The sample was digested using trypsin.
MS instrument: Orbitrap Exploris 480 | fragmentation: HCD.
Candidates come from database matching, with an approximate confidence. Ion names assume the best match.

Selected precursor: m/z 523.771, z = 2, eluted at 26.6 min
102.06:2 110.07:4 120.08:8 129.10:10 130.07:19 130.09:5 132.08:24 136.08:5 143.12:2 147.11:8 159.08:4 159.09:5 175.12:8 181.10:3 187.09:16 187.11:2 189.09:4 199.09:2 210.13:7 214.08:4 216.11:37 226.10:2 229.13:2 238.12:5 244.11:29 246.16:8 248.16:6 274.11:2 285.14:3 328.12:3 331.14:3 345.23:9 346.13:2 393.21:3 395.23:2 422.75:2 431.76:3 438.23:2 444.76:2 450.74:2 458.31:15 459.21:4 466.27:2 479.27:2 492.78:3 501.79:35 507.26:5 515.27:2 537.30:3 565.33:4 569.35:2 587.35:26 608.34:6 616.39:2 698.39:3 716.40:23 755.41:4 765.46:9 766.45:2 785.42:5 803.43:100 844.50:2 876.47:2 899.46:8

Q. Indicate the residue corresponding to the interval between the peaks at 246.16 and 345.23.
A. For a gap of 99.07, the match is valine (V), with residue mass 99.07.

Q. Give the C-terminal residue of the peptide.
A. Arginine, i.e. R.

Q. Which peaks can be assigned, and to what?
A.
mz,ion
102.06,imm. E
159.09,imm. W
175.12,y(1)
216.11,a(2)
226.10,b(2)-H2O
229.13,y(2)-NH3
244.11,b(2)
246.16,y(2)
328.12,SEE-H2O internal
331.14,b(3)
345.23,y(3)
346.13,SEE internal
393.21,y(7)-H2O++
458.31,y(4)
459.21,SEEL internal
569.35,y(5)-H2O
587.35,y(5)
698.39,y(6)-H2O
716.40,y(6)
785.42,y(7)-H2O
803.43,y(7)

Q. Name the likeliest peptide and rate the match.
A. GWSEELVAR - 0.99

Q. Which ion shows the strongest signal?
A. m/z 803.43 is identified as y(7), representing the last 7 residues (SEELVAR), charge 1+.

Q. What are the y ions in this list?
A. y1, y2, y3, y4, y5, y6 and y7.

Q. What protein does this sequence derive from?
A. Dephospho-CoA kinase (coaE, A0A4P6HKU9, Solidesulfovibrio carbinolicus), residues 473 to 481.

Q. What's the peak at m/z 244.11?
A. m/z 244.11 is labelled b(2), which refers to the first 2 residues (GW), charge 1+.